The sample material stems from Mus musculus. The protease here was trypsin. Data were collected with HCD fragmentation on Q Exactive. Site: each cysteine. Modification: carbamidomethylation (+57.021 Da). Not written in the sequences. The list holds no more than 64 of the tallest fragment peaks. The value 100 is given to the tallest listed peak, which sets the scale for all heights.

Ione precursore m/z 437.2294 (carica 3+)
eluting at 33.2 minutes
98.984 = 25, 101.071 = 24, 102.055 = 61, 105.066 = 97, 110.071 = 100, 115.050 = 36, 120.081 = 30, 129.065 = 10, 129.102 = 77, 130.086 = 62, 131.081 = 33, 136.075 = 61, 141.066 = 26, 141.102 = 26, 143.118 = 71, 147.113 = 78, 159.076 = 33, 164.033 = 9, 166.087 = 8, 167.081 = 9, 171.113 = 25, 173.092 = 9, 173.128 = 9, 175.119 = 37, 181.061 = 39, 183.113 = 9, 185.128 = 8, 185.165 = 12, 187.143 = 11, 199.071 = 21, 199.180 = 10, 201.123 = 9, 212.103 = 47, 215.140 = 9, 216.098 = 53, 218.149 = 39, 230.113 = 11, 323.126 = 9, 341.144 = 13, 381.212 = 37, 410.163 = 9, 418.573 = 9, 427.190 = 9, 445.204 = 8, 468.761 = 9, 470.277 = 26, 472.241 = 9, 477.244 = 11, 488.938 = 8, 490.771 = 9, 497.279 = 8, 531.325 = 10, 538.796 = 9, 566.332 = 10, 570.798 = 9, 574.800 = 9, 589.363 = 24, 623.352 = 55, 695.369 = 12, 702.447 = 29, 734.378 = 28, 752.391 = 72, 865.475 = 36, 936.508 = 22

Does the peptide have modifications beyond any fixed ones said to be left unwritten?
Yes, this peptide carries a diglycine remnant of ubiquitin on K8.

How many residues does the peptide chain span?
It has 11 residues.

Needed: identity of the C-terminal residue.
That is lysine (K).

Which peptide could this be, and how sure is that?
* SQGTALEK[+114.0429]YAK, probability 99%

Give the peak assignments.
immonium Q (101.071) | immonium E (102.055) | y1-H2O (129.102) | y1-NH3 (130.086) | immonium Y (136.075) | y1 (147.113) | b2-NH3 (199.071) | y2-NH3 (201.123) | internal-GTA-H2O (212.103) | b2 (216.098) | y2 (218.149) | internal-GTA (230.113) | y3 (381.212) | b5-H2O (427.190) | b5 (445.204) | y7++ (468.761) | internal-K[+114.0429]YA (477.244) | y4 (623.352) | y5-H2O (734.378) | y5 (752.391) | y6 (865.475) | y7 (936.508)

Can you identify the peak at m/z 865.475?
m/z 865.475 is assigned as y6, that is, the last 6 residues (LEKYAK), charge 1+.

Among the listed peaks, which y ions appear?
y1, y2, y3, y4, y5, y6 and y7.